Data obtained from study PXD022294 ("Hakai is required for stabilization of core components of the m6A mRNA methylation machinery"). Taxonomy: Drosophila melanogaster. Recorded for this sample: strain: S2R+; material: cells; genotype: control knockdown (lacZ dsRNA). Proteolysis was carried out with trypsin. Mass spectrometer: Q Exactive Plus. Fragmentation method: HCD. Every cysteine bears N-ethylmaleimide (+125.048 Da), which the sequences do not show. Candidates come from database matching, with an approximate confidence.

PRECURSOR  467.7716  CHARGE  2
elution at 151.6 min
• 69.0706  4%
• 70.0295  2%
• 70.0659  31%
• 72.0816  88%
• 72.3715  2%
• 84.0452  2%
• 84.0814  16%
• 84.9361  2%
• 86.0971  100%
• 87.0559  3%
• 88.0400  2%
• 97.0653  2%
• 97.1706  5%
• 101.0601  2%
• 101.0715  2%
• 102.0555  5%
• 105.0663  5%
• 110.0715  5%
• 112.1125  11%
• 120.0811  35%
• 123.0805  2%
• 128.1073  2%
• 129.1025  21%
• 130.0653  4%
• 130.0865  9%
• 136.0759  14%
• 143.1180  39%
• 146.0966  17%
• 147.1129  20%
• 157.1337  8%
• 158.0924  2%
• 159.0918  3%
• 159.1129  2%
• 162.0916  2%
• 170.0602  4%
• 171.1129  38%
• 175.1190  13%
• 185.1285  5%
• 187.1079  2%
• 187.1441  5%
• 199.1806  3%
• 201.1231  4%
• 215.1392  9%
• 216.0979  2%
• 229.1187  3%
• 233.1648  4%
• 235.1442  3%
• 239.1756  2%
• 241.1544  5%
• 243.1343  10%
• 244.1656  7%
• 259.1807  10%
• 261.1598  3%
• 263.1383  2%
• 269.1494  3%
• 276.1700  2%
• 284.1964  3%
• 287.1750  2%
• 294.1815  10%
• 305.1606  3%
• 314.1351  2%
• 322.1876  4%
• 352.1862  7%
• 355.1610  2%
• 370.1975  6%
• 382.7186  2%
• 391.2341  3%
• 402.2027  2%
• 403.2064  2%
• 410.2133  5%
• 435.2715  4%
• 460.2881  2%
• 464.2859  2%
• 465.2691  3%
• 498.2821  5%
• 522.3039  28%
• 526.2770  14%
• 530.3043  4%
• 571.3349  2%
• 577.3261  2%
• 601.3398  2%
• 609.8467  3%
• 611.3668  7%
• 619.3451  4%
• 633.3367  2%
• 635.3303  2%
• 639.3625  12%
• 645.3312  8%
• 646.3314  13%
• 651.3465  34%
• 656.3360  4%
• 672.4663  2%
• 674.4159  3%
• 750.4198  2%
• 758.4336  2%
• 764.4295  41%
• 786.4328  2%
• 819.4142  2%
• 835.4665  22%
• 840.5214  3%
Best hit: VALESLFR
Match probability: 0.99
Alternatives: none
Monoisotopic mass: 933.5284 Da; Explained intensity: 56%; Backbone bonds with an ion: 7 of 7; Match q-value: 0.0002; Protein: Protein furry (fry, Q9VT28); Location: 627-634; Organism: Drosophila melanogaster; Neutral mass: 933.529 Da; Order not shown by the fragments: none
Fragment annotation:
mz,ion
72.0816,immonium V
84.0452,immonium E-H2O
86.0971,immonium L/I
102.0555,immonium E
120.0811,immonium F
143.1180,a2+
157.1337,int. AL-CO
158.0924,y1-NH3+
171.1129,b2+
175.1190,y1+
185.1285,int. AL
201.1231,int. SL
215.1392,int. LE-CO
233.1648,int. LF-CO
243.1343,int. LE
261.1598,int. LF
284.1964,b3+
305.1606,y2-NH3+
322.1876,y2+
382.7186,y6++
435.2715,y3+
522.3039,y4+
633.3367,y5-H2O+
651.3465,y5+
764.4295,y6+
835.4665,y7+